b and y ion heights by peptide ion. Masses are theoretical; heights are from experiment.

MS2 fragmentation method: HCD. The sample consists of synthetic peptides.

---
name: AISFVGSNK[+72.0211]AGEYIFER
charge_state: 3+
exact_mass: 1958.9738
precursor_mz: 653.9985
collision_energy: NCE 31
peakList:
  175.119: 416  # y1
  185.128: 494  # b2
  226.119: 304  # y3^2
  272.160: 211  # b3
  282.661: 16  # y4^2
  304.162: 128  # y2
  364.192: 71  # y5^2
  419.229: 84  # b4
  451.230: 543  # y3
  488.759: 21  # b9^2
  518.297: 44  # b5
  524.277: 36  # b10^2
  564.314: 381  # y4
  575.319: 12  # b6
  662.351: 18  # b7
  727.377: 426  # y5
  755.383: 16  # b14^2
  771.383: 26  # y13^2
  776.394: 58  # b8
  856.420: 118  # y6
  888.434: 18  # y15^2
  893.438: 4  # b16^2
  913.441: 999  # y7
  976.510: 52  # b9
  984.479: 579  # y8
  1047.547: 4  # b10
  1184.595: 49  # y9
  1298.638: 15  # y10
  1442.691: 82  # y12
  1541.759: 9  # y13

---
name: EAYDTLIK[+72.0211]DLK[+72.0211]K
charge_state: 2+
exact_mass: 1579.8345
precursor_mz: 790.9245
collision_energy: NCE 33
peakList:
  147.113: 357  # y1
  201.087: 536  # b2
  347.229: 629  # y2
  364.150: 171  # b3
  460.313: 234  # y3
  479.177: 52  # b4
  575.340: 520  # y4
  580.225: 52  # b5
  693.309: 89  # b6
  775.456: 999  # y5
  888.540: 988  # y6
  1001.624: 427  # y7
  1102.672: 338  # y8
  1217.699: 330  # y9
  1380.762: 130  # y10

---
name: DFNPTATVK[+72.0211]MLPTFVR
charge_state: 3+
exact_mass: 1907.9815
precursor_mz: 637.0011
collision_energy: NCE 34
peakList:
  175.119: 131  # y1
  263.103: 134  # b2
  274.187: 16  # y2
  310.182: 117  # y5^2
  366.724: 22  # y6^2
  377.146: 47  # b3
  421.256: 40  # y3
  474.198: 13  # b4
  522.303: 73  # y4
  619.356: 999  # y5
  646.283: 18  # b6
  732.440: 259  # y6
  747.331: 26  # b7
  846.399: 23  # b8
  863.481: 362  # y7
  1046.515: 26  # b9
  1063.597: 183  # y8
  1162.665: 54  # y9
  1263.713: 57  # y10
  1334.750: 50  # y11